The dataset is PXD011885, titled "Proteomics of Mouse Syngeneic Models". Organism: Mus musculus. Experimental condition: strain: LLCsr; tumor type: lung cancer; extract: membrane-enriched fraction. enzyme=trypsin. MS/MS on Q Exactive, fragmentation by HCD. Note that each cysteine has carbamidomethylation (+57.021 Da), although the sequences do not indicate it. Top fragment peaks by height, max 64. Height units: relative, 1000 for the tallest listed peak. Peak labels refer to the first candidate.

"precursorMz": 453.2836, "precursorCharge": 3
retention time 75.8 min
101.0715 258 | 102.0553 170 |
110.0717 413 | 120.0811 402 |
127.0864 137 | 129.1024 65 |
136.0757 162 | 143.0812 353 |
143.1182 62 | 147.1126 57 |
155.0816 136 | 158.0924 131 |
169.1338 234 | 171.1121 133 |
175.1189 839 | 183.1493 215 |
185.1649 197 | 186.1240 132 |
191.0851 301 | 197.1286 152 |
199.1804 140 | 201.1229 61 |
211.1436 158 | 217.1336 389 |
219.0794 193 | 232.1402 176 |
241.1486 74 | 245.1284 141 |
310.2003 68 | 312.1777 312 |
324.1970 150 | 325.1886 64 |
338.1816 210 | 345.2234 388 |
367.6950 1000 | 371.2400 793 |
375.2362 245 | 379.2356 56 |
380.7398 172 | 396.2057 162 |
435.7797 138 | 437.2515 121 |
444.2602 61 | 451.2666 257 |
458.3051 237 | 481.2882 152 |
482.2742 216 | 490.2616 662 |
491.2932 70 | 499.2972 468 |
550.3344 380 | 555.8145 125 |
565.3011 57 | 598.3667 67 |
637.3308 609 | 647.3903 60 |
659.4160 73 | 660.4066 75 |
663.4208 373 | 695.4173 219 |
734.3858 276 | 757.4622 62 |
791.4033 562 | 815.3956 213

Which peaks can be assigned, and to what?
175.1189 y1 +R | 371.2400 y3 +PV | 186.1240 y3^2+ | 499.2972 y4 +Q | 598.3667 y5 +V | 695.4173 y6 +P | 201.1229 b2 +IS | 338.1816 b3 +H | 451.2666 b4 +L | 550.3344 b5 +V | 663.4208 b6 +L | 380.7398 b7^2+ +P | 158.0924 y1-NH3 | 481.2882 y4-H2O | 482.2742 y4-NH3 | 217.1336 b4-H2O^2+ | 325.1886 internal PVQ | 437.2515 internal SHLV | 101.0715 imm. Q | 110.0717 imm. H

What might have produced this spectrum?
ISHLVLPVQPVR (firm)

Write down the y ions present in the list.
y1, y3, y4, y5 and y6.